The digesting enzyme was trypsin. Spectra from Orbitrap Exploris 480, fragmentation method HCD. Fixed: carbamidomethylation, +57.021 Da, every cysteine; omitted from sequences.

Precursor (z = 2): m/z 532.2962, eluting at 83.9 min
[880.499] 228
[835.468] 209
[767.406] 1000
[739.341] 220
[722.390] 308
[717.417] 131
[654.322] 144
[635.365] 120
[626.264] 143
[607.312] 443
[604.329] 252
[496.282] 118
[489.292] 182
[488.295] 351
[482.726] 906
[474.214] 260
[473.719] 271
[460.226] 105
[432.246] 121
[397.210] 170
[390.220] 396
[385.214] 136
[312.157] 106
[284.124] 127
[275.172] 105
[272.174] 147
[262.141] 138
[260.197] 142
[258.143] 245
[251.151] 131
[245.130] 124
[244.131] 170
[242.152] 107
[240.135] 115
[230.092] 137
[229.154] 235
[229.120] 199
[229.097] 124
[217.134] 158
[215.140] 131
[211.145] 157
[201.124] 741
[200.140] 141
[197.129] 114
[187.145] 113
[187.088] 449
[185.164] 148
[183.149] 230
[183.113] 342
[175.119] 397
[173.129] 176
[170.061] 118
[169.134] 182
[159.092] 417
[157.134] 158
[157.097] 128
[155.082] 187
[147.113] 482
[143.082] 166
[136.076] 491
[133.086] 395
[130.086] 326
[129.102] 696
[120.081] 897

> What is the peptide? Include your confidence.
EVISFPMLK (0.99)

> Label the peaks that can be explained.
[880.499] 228 none
[835.468] 209 y7
[767.406] 1000 none
[739.341] 220 none
[722.390] 308 y6
[717.417] 131 none
[654.322] 144 none
[635.365] 120 y5
[626.264] 143 none
[607.312] 443 none
[604.329] 252 none
[496.282] 118 none
[489.292] 182 none
[488.295] 351 y4
[482.726] 906 none
[474.214] 260 none
[473.719] 271 none
[460.226] 105 none
[432.246] 121 none
[397.210] 170 none
[390.220] 396 none
[385.214] 136 none
[312.157] 106 none
[284.124] 127 none
[275.172] 105 none
[272.174] 147 none
[262.141] 138 none
[260.197] 142 y2
[258.143] 245 none
[251.151] 131 none
[245.130] 124 none
[244.131] 170 none
[242.152] 107 none
[240.135] 115 none
[230.092] 137 none
[229.154] 235 none
[229.120] 199 b2
[229.097] 124 none
[217.134] 158 none
[215.140] 131 none
[211.145] 157 none
[201.124] 741 a2
[200.140] 141 none
[197.129] 114 none
[187.145] 113 none
[187.088] 449 none
[185.164] 148 none
[183.149] 230 none
[183.113] 342 none
[175.119] 397 none
[173.129] 176 none
[170.061] 118 none
[169.134] 182 none
[159.092] 417 none
[157.134] 158 none
[157.097] 128 none
[155.082] 187 none
[147.113] 482 y1
[143.082] 166 none
[136.076] 491 none
[133.086] 395 none
[130.086] 326 y1-NH3
[129.102] 696 y1-H2O
[120.081] 897 imm F

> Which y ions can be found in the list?
y1, y2, y4, y5, y6 and y7.

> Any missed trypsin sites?
The peptide contains none.

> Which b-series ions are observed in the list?
b2.

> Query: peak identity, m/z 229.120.
Ion b2 is the peak at m/z 229.120: the first 2 residues (EV), charge 1+.